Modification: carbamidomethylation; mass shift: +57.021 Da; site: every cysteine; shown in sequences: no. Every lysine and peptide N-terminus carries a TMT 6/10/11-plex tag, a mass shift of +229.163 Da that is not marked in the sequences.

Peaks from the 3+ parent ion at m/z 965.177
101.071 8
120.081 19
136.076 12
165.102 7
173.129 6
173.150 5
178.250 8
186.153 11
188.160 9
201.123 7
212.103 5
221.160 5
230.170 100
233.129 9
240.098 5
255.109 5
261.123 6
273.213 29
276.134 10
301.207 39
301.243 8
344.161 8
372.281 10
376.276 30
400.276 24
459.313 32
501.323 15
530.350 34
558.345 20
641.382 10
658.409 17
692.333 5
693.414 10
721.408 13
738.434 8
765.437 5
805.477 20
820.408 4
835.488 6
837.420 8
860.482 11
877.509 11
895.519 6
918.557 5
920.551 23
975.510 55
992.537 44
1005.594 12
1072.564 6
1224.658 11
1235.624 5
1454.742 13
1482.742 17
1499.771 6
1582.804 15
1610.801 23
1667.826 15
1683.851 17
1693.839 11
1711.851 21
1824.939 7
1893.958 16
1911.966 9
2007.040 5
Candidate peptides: {"AVTGYRDPYTEQTISLFQAM[Oxidation]K": "very high"}
Chemical formula: C124[13C]8H207N29[15N]2O39S | Backbone bonds with an ion: 13 of 20 | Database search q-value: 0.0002 | Taxon: Homo sapiens | Measured neutral mass: 2892.509 Da | Order not fixed by the main ion series: P8-E11, L16-M20
Labelled peaks: 101.071: Imm-Q, 120.081: Imm-F, 136.076: Imm-Y, 173.129: int. VT-CO, 201.123: int. VT, 230.170: whole tag, 233.129: int. PY-CO, 261.123: int. PY, 273.213: a1+, 276.134: int. FQ, 301.207: b1+, 372.281: a2+, 376.276: y1+, 400.276: b2+, 459.313: y2-CH4SO+, 501.323: b3+, 530.350: a4+, 558.345: b4+, 658.409: y4-CH4SO+, 693.414: a5+, 721.408: b5+, 805.477: y5-CH4SO+, 860.482: b6-NH3+, 877.509: b6+, 918.557: y6-CH4SO+, 975.510: b7-NH3+, 992.537: b7+, 1005.594: y7-CH4SO+, 1072.564: b8-NH3+, 1235.624: b9-NH3+, 1454.742: a11+, 1482.742: b11+, 1582.804: a12+, 1610.801: b12+, 1683.851: a13+, 1693.839: b13-H2O+, 1711.851: b13+, 1824.939: b14+, 1893.958: b15-H2O+, 1911.966: b15+, 2007.040: b16-H2O+

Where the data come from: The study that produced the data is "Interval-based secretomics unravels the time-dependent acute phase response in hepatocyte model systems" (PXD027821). The biological material was derived from Homo sapiens. Conditions of this sample: material: secretome (cell culture supernatant). The protein sample was treated with trypsin for digestion. What were the spectra measured on? Q Exactive.